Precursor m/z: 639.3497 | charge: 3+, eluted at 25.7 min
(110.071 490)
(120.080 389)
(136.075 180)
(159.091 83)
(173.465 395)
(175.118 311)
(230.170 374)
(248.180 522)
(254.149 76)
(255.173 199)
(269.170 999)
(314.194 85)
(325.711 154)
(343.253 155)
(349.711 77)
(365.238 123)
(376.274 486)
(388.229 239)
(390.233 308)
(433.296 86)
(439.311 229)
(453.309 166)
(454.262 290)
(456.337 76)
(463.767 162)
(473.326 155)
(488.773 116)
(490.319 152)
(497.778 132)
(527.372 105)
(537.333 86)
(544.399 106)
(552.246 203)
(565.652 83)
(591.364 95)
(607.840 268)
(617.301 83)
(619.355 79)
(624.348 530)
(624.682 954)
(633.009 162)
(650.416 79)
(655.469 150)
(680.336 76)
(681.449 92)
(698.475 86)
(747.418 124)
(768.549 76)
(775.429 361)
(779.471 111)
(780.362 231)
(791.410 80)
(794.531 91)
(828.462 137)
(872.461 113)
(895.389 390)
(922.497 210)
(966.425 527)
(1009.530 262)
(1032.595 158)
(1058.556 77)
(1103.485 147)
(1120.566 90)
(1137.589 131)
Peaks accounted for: 110.071 -> immonium H; 120.080 -> immonium F; 175.118 -> y1; 230.170 -> cleaved tag; 269.170 -> b2++; 325.711 -> b3++; 343.253 -> b1; 390.233 -> b4++; 454.262 -> b5++; 488.773 -> b6-H2O++; 497.778 -> b6++; 537.333 -> b2; 650.416 -> b3; 775.429 -> y7; 922.497 -> y8; 1009.530 -> y9; 1120.566 -> y10-NH3; 1137.589 -> y10
Sequence: (tmt)-LH(cam)LEQSFGSIETLR 90%
Precursor mass error: -4.9 ppm
Share of listed intensity explained: 36%
Bond coverage: 8 of 13
Taxon: Chaetomium thermophilum
Residues the ladder does not order: G8-L13

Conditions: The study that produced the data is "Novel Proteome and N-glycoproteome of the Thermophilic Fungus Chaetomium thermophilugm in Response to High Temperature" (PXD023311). The specimen is from Thermochaetoides thermophila. Conditions of this sample: strain: CGMCC 3.17990; material: mycelium; medium: CCM medium; time: 3 days growth; temperature: 30, 50 and 55 °C mixed in one TMT set; fraction: 7. The protease used was trypsin. Instrument: Q Exactive Plus, HCD.